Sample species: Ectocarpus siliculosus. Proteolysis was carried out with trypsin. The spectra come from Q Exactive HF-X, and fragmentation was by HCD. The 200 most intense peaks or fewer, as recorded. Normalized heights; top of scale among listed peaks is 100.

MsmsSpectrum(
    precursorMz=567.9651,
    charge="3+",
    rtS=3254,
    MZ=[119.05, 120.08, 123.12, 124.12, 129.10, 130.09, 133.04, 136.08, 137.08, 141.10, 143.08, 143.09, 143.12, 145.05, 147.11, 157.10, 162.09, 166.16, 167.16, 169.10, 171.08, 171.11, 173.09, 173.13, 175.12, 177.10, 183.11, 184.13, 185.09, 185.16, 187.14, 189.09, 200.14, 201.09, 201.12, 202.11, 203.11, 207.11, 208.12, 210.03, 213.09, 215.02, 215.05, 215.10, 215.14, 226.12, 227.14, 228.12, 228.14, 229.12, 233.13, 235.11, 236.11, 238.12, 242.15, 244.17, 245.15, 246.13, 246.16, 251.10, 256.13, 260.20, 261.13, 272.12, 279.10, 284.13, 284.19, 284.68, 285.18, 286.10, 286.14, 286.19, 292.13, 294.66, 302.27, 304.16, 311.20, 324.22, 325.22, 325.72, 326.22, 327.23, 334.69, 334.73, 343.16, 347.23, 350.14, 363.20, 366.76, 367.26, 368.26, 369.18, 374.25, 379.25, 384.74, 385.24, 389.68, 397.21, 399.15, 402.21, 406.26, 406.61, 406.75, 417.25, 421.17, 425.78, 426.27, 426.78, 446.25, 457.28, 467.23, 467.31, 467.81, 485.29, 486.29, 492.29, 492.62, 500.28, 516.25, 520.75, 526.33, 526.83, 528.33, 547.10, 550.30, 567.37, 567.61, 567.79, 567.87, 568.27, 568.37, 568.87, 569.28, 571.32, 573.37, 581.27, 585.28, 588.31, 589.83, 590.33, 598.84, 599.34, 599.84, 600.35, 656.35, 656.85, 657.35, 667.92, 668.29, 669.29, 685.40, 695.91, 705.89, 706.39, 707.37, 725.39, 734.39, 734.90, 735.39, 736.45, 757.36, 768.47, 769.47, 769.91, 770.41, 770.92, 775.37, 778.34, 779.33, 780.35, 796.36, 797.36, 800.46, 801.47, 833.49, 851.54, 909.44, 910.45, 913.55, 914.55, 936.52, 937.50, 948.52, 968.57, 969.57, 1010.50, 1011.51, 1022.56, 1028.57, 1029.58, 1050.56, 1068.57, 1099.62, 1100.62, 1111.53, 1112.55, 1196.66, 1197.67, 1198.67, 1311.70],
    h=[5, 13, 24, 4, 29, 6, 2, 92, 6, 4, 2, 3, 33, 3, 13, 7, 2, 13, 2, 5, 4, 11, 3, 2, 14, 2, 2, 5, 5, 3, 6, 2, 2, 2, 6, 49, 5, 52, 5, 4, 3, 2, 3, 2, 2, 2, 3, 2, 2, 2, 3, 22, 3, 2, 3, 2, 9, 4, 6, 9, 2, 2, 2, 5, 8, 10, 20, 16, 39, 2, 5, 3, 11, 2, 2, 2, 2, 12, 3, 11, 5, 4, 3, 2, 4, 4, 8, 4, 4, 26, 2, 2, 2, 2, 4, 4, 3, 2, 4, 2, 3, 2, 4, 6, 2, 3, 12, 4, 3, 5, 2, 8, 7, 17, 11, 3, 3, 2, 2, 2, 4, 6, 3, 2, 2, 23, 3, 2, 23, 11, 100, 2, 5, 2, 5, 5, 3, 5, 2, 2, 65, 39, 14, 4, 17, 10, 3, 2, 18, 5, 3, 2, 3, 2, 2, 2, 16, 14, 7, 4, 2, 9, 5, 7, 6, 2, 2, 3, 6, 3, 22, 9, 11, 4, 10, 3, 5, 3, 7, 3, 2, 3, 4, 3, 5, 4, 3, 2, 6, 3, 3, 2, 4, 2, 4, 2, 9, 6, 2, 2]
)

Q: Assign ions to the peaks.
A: 129.10 (y1-H2O), 130.09 (y1-NH3), 136.08 (immonium Y), 137.08 (immonium Y iso1), 147.11 (y1), 207.11 (a2), 208.12 (a2 iso1), 228.14 (int(AGV)), 235.11 (b2), 236.11 (b2 iso1), 260.20 (y2), 272.12 (int(GVD)), 284.13 (int(DPA)), 292.13 (b3), 343.16 (int(AGVD)), 347.23 (y3), 397.21 (int(PADL)), 399.15 (int(DPAD)), 457.28 (y8 2+), 589.83 (y11-H2O 2+), 590.33 (y11-H2O 2+ iso1), 598.84 (y11 2+), 599.34 (y11 2+ iso1), 599.84 (y11 2+ iso2), 656.35 (y12 2+), 656.85 (y12 2+ iso1), 657.35 (y12 2+ iso2), 685.40 (y6-H2O), 705.89 (y13 2+), 706.39 (y13 2+ iso1), 725.39 (y14-H2O 2+), 734.39 (y14 2+), 734.90 (y14 2+ iso1), 735.39 (y14 2+ iso2), 769.91 (y15 2+), 770.41 (y15 2+ iso1), 770.92 (y15 2+ iso2), 800.46 (y7), 801.47 (y7 iso1), 913.55 (y8), 914.55 (y8 iso1), 1028.57 (y9), 1099.62 (y10), 1100.62 (y10 iso1), 1196.66 (y11), 1197.67 (y11 iso1), 1198.67 (y11 iso2), 1311.70 (y12)

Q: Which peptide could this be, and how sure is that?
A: YAGVDPADLPRAESLK (prob. 99%)

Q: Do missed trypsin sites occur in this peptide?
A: 1 skipped, after R11.

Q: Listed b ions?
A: b2 and b3.

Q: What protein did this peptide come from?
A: Phosphoglycerate mutase (Esi_0006_0075, D8LQF3), residues 210 to 225.